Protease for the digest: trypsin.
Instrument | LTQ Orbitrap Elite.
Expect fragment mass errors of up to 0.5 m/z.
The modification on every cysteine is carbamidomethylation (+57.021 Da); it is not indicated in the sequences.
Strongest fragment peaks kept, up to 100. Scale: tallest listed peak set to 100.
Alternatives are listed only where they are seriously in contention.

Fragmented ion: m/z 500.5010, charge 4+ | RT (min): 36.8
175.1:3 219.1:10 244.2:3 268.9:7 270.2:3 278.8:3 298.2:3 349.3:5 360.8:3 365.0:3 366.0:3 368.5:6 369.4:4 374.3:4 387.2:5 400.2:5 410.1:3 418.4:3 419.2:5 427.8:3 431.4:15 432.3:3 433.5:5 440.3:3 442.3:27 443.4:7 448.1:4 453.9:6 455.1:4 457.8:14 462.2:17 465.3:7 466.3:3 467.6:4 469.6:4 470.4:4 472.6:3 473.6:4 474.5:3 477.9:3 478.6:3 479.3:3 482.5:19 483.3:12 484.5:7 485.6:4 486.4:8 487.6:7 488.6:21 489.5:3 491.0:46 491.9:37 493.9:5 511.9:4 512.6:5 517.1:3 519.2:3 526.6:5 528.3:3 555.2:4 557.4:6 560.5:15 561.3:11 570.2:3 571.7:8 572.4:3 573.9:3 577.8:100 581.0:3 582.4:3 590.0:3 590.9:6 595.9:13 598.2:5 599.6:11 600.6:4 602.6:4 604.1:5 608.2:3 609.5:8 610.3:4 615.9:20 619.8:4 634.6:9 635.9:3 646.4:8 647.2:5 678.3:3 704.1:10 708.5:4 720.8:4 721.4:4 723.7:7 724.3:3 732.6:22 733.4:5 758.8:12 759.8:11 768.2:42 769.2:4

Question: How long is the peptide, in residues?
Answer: It has 19 residues.

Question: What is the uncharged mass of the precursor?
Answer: 1997.975 Da, calculated as (m/z − 1.00728) × 4.

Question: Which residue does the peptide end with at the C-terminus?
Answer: K (lysine).

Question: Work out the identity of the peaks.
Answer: 560.5 = y(9)++ | 595.9 = y(10)++ | 646.4 = y(11)++ | 431.4 = y(11)+++ | 704.1 = y(12)++ | 732.6 = y(13)++ | 488.6 = y(13)+++ | 768.2 = y(14)++ | 577.8 = y(16)+++ | 615.9 = y(17)+++ | 465.3 = b(5) | 466.3 = b(5) 13C

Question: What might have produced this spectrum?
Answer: GPNPVAGDTAFHYFGHALK
ID confidence: 0.99

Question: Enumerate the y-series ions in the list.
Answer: y9, y10, y11, y12, y13, y14, y16 and y17.

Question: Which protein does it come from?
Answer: Uncharacterized protein (Tb04.2H8.1250, Q583V6), residues 185 to 203.